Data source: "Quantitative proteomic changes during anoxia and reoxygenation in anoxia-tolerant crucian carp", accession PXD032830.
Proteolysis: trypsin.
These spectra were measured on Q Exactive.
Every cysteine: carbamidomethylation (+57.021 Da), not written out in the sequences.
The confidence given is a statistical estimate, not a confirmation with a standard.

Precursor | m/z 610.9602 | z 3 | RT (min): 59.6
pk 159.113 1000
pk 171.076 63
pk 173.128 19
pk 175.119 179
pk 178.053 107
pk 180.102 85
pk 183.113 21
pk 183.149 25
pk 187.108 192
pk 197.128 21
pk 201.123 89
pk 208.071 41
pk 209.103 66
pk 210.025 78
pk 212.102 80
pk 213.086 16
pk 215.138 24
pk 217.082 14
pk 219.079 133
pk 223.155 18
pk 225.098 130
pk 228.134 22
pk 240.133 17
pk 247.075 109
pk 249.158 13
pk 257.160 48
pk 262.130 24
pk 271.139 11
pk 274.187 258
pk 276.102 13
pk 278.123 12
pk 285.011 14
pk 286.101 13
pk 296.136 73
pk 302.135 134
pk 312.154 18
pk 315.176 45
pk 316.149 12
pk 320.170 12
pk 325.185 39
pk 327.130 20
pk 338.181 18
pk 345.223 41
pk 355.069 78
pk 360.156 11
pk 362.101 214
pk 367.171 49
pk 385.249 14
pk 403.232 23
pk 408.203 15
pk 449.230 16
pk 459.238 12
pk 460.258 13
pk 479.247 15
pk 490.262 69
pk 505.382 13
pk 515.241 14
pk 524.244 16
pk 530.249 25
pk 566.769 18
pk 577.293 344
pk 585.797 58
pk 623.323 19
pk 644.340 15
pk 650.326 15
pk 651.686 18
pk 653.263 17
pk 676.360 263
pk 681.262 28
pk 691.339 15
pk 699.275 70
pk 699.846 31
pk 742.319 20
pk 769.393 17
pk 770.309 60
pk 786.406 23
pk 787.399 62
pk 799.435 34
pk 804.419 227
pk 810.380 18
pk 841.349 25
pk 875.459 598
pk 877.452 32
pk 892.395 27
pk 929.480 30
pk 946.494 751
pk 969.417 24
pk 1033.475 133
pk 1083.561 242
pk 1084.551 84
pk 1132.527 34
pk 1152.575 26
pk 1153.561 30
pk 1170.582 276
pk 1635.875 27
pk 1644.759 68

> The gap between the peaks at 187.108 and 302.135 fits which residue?
The difference is 115.027, which corresponds to aspartate (D), residue mass 115.027.

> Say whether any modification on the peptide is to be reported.
No, none.

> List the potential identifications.
SVDMDISHAAQVSSEVR [high]

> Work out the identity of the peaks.
159.113 -> a2 | 946.494 -> y9 | 875.459 -> y8 | 577.293 -> y5 | 1170.582 -> y11 | 676.360 -> y6 | 274.187 -> y2 | 1083.561 -> y10 | 804.419 -> y7 | 362.101 -> internal DMD | 187.108 -> b2 | 175.119 -> y1 | 302.135 -> b3 | 219.079 -> internal DM-CO | 225.098 -> internal SH | 247.075 -> internal DM | 201.123 -> internal IS | 296.136 -> internal SHA | 490.262 -> y4 | 1644.759 -> y15 | 209.103 -> internal HA | 787.399 -> y7-NH3 | 585.797 -> y11 2+ | 367.171 -> internal SHAA | 257.160 -> y2-NH3 | 699.846 -> y13 2+ | 1153.561 -> y11-NH3 | 1152.575 -> y11-H2O | 786.406 -> y7-H2O | 403.232 -> y3 | 228.134 -> internal QV | 183.113 -> internal IS-H2O | 173.128 -> internal IS-CO | 338.181 -> internal ISH | 691.339 -> y13-NH3 2+ | 217.082 -> internal SE | 320.170 -> internal ISH-H2O | 278.123 -> internal SHA-H2O | 316.149 -> internal DIS | 360.156 -> internal MDI | 271.139 -> internal AAQ

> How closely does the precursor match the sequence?
The calculated m/z is 610.9599, so the error is +0.5 ppm.

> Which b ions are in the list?
b2 and b3.